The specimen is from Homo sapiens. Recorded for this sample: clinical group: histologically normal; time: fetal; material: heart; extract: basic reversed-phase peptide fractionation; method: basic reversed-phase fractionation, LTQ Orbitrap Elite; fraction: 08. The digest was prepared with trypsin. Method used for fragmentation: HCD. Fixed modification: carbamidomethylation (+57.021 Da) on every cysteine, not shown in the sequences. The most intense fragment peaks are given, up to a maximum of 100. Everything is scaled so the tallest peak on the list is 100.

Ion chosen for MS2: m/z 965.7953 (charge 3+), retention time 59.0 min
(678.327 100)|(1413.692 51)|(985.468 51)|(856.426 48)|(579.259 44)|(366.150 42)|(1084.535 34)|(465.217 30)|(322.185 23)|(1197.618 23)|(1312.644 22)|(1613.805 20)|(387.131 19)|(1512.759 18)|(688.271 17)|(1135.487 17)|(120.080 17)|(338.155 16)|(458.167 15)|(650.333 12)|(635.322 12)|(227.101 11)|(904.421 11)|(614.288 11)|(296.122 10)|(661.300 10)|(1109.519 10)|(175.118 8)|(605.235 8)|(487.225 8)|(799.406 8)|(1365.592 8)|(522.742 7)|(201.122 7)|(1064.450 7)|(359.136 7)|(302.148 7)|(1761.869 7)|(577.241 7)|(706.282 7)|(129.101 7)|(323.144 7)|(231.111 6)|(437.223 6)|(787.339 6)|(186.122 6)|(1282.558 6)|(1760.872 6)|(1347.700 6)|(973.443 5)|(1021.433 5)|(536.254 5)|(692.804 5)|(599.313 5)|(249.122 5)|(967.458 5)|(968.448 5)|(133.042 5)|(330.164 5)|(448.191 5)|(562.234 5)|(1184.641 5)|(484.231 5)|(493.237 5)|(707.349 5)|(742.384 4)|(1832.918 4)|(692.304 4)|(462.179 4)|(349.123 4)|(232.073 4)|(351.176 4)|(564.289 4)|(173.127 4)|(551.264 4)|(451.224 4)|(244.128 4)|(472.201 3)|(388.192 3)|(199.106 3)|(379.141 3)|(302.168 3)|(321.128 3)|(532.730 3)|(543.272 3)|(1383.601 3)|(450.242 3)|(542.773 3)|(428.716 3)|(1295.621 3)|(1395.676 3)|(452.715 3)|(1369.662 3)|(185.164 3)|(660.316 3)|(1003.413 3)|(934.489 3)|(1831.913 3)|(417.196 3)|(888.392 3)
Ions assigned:
| m/z | ion |
|---|---|
| 175.12 | y1 |
| 322.19 | y2 |
| 451.22 | y3 |
| 614.29 | y4 |
| 742.38 | y5 |
| 799.41 | y6 |
| 856.43 | y7 |
| 428.72 | y7^2+ |
| 985.47 | y8 |
| 493.24 | y8^2+ |
| 1084.54 | y9 |
| 542.77 | y9^2+ |
| 1197.62 | y10 |
| 599.31 | y10^2+ |
| 1312.64 | y11 |
| 1413.69 | y12 |
| 707.35 | y12^2+ |
| 1512.76 | y13 |
| 1613.81 | y14 |
| 1760.87 | y15 |
| 1831.91 | y16 |
| 1109.52 | y19^2+ |
| 366.15 | b3 |
| 465.22 | b4 |
| 579.26 | b5 |
| 678.33 | b6 |
| 388.19 | b7^2+ |
| 904.42 | b8 |
| 452.72 | b8^2+ |
| 1064.45 | b9 |
| 532.73 | b9^2+ |
| 1135.49 | b10 |
| 1282.56 | b11 |
| 1383.60 | b12 |
| 692.30 | b12^2+ |
| 967.46 | y8-18 |
| 968.45 | y8-17 |
| 484.23 | y8-18^2+ |
| 1295.62 | y11-17 |
| 1395.68 | y12-18 |
| 349.12 | b3-17 |
| 448.19 | b4-17 |
| 562.23 | b5-17 |
| 660.32 | b6-18 |
| 661.30 | b6-17 |
| 1365.59 | b12-18 |
| 338.16 | a3 |
| 437.22 | a4 |
| 551.26 | a5 |
| 650.33 | a6 |
| 173.13 | TV-28 internal |
| 186.12 | GK internal |
| 199.11 | PE-28 internal |
| 201.12 | TV internal |
| 227.10 | PE internal |
| 231.11 | FT-18 internal |
| 232.07 | CA internal |
| 249.12 | FT internal |
| 302.17 | TVT internal |
| 330.16 | TDL internal |
| 351.18 | NHV internal |
| 379.14 | CAF internal |
| 387.13 | PEC internal |
| 417.20 | TVTD internal |
| 450.24 | HVNV internal |
| 458.17 | PECA internal |
| 605.24 | PECAF internal |
| 706.28 | PECAFT internal |
| 120.08 | Imm-F |
| 133.04 | Imm-C(cam) |
| 543.27 | y9^2+ M+1 |
| 692.80 | b12^2+ M+1 |
| 1761.87 | y15 M+1 |
| 1832.92 | y16 M+1 |
Leading candidate: [Carbamyl]-ANHVNVPECAFTVTDLVEGGKYEFR, 99%
Theoretical neutral mass: 2894.3657 Da
Precursor mass error: -0.6 ppm
Share of listed intensity explained: 85%
Backbone bonds with an ion: 22 of 24
Source protein: Titin (TTN, Q8WZ42)
Measured neutral mass: 2894.364 Da